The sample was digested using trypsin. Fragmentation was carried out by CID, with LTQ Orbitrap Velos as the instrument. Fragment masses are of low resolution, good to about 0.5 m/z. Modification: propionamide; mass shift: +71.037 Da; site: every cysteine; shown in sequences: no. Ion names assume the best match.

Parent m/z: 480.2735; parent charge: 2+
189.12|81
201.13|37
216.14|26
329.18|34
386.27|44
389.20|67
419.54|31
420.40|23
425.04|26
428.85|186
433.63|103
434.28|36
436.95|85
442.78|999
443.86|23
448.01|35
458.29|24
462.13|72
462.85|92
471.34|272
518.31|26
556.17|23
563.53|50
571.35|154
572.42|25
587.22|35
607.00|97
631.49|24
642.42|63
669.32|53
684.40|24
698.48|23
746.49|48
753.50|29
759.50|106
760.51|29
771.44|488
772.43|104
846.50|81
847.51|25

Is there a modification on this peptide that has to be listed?
None to report.

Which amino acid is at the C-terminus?
Glycine (G)

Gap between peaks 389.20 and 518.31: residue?
Delta = 129.11; match: glutamate (E) (residue mass 129.04).

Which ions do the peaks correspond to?
189.12  y2
389.20  y4
518.31  y5
631.49  y6
759.50  y7
846.50  y8
201.13  b2
329.18  b3
571.35  b5
642.42  b6
771.44  b7
442.78  b8 2+
753.50  b7-H2O
471.34  p-H2O 2+
572.42  b5 isotope
760.51  y7 isotope
772.43  b7 isotope
847.51  y8 isotope

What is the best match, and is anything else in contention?
ISKIEAELG (very strong)